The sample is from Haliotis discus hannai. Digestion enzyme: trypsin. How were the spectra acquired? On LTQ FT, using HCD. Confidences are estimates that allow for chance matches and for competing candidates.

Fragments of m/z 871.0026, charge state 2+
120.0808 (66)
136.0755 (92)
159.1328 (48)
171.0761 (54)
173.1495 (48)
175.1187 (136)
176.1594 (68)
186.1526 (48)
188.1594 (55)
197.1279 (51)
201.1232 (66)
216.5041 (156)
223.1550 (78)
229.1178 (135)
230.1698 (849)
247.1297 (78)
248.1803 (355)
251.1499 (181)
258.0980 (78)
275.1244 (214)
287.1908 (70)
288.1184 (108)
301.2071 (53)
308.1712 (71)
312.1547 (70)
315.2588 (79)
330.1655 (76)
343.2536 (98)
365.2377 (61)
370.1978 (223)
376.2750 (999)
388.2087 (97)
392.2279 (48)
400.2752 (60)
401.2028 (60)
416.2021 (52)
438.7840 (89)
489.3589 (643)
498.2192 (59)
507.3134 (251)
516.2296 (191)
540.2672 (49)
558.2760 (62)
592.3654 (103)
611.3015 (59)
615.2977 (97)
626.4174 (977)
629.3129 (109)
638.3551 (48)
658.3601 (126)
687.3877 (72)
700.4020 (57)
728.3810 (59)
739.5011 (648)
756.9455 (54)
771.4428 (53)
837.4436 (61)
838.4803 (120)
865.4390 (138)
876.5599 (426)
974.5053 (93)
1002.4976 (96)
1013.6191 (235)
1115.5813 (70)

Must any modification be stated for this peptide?
Yes. What should be reported: a TMT 6/10/11-plex tag on K13.

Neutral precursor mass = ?
1739.991 Da, calculated as (m/z − 1.00728) × 2.

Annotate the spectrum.
376.28 (y1); 489.36 (y2); 626.42 (y3); 739.50 (y4); 876.56 (y5); 1013.62 (y6); 507.31 (y6^2); 592.37 (y8^2); 700.40 (y10^2); 756.95 (y11^2); 229.12 (b2); 558.28 (b5); 629.31 (b6); 728.38 (b7); 865.44 (b8); 1002.50 (b9); 1115.58 (b10); 540.27 (b5-H2O); 611.30 (b6-H2O); 201.12 (a2); 837.44 (a8); 974.51 (a9); 223.16 (HL-CO internal); 247.13 (HH-CO internal); 251.15 (HL internal); 275.12 (HH internal); 288.12 (TDA internal); 308.17 (AVH internal); 312.15 (DIT-H2O internal); 330.17 (DIT internal); 388.21 (HHL internal); 401.20 (ITDA internal); 230.17 (tag ion)

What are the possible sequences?
#1 LDITDAVHHLHLK(+229.16) (prob. 0.99)

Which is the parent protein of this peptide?
Hemocyanin type 1 (A0A7R6RYX0), residues 3276 to 3288.